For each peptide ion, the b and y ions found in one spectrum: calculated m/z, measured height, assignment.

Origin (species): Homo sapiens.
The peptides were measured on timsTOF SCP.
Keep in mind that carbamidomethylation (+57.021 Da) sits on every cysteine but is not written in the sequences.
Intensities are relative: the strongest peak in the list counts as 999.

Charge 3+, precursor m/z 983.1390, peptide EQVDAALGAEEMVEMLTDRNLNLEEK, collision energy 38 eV
258.108 649 [b2]
357.177 464 [b3]
472.204 393 [b4]
508.280 592 [y8++]
518.282 246 [y4]
543.241 417 [b5]
614.278 999 [b6]
632.325 223 [y5]
727.362 644 [b7]
784.384 284 [b8]
855.421 417 [b9]
917.956 412 [y15++]
982.477 398 [y16++]
984.463 582 [b10]
1082.517 379 [y18++]
1111.027 535 [y19++]
1167.569 393 [y20++]
1203.088 535 [y21++]
1238.607 341 [y22++]
1296.120 431 [y23++]

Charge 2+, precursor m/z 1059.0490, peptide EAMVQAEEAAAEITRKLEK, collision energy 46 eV
332.127 999 [b3]
559.254 539 [b5]
959.414 389 [b9]
1087.647 460 [y9]
1158.684 420 [y10]

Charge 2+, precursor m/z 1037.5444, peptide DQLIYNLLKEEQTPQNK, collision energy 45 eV
261.156 877 [y2]
357.177 999 [b3]
470.261 958 [b4]
486.267 377 [y4]
587.315 724 [y5]
715.373 673 [y6]
860.451 408 [b7]

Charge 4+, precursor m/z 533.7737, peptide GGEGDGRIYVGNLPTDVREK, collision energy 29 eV
301.114 163 [b4]
422.730 999 [y7++]
479.272 376 [y8++]
531.325 556 [y4]
564.804 356 [y10++]
646.352 400 [y5]
742.348 263 [b8]
747.400 280 [y6]
844.452 366 [y7]
957.536 137 [y8]
1061.501 396 [b11]
1128.601 146 [y10]

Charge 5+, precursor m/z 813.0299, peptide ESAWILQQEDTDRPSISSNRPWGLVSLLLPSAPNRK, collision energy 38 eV
288.119 745 [b3]
385.219 999 [y7++]
474.198 692 [b4]
514.310 522 [y4]
585.347 561 [y5]
587.282 546 [b5]
672.379 930 [y6]
769.432 653 [y7]
882.516 768 [y8]